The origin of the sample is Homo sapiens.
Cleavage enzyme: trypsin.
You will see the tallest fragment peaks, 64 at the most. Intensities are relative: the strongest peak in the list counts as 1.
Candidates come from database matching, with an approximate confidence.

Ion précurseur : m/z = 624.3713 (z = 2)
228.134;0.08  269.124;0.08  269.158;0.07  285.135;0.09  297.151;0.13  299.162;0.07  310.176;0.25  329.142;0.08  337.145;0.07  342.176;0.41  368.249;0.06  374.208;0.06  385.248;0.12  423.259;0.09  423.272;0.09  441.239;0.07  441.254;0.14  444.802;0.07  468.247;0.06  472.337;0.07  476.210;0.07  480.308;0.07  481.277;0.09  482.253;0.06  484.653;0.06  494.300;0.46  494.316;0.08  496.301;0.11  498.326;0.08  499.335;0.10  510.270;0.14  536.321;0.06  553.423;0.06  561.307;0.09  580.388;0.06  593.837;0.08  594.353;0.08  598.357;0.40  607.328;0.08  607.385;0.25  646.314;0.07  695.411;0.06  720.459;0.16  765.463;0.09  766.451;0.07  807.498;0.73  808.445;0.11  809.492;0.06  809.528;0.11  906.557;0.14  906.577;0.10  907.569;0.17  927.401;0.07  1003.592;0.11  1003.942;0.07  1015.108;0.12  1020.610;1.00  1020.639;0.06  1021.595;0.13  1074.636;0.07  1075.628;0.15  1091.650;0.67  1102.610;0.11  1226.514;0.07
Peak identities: y2 +YK (310.176) | y3 +L (423.259) | y4 +A (494.300) | y5 +L (607.385) | y6 +L (720.459) | y7 +S (807.498) | y8 +V (906.557) | y9 +N (1020.610) | y10 +A (1091.650) | b2 +(cam)-VA (228.134) | b3 +N (342.176) | b4 +V (441.239) | y9-17 (1003.592) | y10-17 (1074.636) | b5-18 (510.270) | b8-17 (808.445)
Interpretation: (cam)-VANVSLLALYK, probability 90%
Modified residues: carbamidomethylation on the N-terminus | Formula: C58H98N14O16 | Theoretical neutral mass: 1246.7285 Da | Mass error: -0.4 ppm | Share of listed intensity explained: 52% | Taxon: Homo sapiens | Measured neutral mass: 1246.728 Da